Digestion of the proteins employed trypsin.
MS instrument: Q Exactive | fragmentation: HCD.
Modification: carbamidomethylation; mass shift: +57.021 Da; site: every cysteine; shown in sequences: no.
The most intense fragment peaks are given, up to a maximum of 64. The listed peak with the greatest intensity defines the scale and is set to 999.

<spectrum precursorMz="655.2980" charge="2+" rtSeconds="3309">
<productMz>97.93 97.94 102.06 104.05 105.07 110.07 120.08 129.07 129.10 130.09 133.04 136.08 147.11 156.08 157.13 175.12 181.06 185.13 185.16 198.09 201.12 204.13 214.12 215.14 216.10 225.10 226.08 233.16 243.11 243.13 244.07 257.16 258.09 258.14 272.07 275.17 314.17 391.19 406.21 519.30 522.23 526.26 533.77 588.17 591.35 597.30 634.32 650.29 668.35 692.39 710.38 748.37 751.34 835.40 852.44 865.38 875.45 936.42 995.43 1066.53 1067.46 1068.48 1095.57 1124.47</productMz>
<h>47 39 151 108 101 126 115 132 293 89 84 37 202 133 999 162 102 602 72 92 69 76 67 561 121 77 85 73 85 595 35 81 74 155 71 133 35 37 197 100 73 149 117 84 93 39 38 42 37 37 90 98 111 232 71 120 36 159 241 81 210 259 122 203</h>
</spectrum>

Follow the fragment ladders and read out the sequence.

The precursor, m/z 655.2980 with charge state 2+, has neutral mass 1308.581 Da.

y ladder (C-terminus first), start = water + proton (19.018):
y1 175.12: +156.10 = R
y3 391.19: +216.07 = tentatively D + T, or E + S, order unknown
y4 522.23: +131.04 = M
y5 650.29: +128.06 = Q
y6 751.34: +101.05 = T
y7 865.38: +114.04 = N
y8 936.42: +71.04 = A
y9 1067.46: +131.04 = M
How far from the last y ion to MH+? 242.13 = tentatively E + L/I, or K + N, order unknown

Result: <242.13>MANTQM<216.07>R, incomplete where a mass is shown.

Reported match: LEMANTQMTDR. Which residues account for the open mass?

242.13 = LE (calculated 242.127)
216.07 = TD (calculated 216.075)
Calculated mass 1308.580 Da; observed 1308.581 Da.

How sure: secure
Fragment annotation: 102.06 Imm-E, 104.05 Imm-M, 175.12 y1, 215.14 a2, 243.13 b2, 391.19 y3, 522.23 y4, 650.29 y5, 751.34 y6, 865.38 y7, 936.42 y8, 1067.46 y9
Likely co-fragmented peptide: ALECSNDLMQK (2+), giving 147.11 y1, 185.13 b2, 275.17 y2, 314.17 b3, 406.21 y3, 519.30 y4, 634.32 y5, 748.37 y6, 835.40 y7, 995.43 y8, 1124.47 y9